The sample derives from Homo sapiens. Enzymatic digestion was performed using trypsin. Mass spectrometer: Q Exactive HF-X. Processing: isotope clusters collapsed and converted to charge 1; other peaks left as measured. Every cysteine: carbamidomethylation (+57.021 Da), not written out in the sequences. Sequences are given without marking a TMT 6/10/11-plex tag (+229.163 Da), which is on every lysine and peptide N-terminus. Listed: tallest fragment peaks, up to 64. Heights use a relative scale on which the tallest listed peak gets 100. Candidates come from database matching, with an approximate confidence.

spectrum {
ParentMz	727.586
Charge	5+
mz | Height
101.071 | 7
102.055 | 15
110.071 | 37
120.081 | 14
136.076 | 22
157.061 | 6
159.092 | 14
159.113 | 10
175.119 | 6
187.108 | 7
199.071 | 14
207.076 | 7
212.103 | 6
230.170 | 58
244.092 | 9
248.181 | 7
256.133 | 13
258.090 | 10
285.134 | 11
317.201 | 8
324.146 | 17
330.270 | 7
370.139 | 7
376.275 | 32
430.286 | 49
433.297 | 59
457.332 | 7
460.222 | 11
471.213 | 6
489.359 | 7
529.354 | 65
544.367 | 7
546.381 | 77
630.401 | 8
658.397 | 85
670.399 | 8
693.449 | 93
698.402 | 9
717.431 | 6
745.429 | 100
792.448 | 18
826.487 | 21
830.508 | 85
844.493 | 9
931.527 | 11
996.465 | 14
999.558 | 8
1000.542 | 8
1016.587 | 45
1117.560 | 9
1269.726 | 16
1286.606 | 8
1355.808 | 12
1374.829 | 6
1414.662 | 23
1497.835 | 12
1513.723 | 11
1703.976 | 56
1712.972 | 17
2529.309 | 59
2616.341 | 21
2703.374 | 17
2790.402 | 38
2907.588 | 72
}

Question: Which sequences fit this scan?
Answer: SLVESVSSSPNKESNEEEQVWHFLGK
Assignment confidence: 0.99
Other candidates: none found

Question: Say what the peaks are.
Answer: imm. Q = 101.071; imm. E = 102.055; imm. H = 110.071; imm. F = 120.081; imm. W = 159.092; int(SV-CO) = 159.113; int(SV) = 187.108; int(PN) = 212.103; intact tag = 230.170; int(NE) = 244.092; int(HF) = 285.134; b1 = 317.201; int(WH) = 324.146; y1 = 376.275; b2 = 430.286; y2 = 433.297; int(WHF) = 471.213; b3 = 529.354; y3 = 546.381; a4 = 630.401; b4 = 658.397; y4 = 693.449; int(PNKE) = 698.402; a5 = 717.431; b5 = 745.429; b6-H2O = 826.487; y5 = 830.508; b6 = 844.493; b7 = 931.527; y6-NH3 = 999.558; b8-H2O = 1000.542; y6 = 1016.587; y17 = 2529.309; y18 = 2616.341; y19 = 2703.374; y20 = 2790.402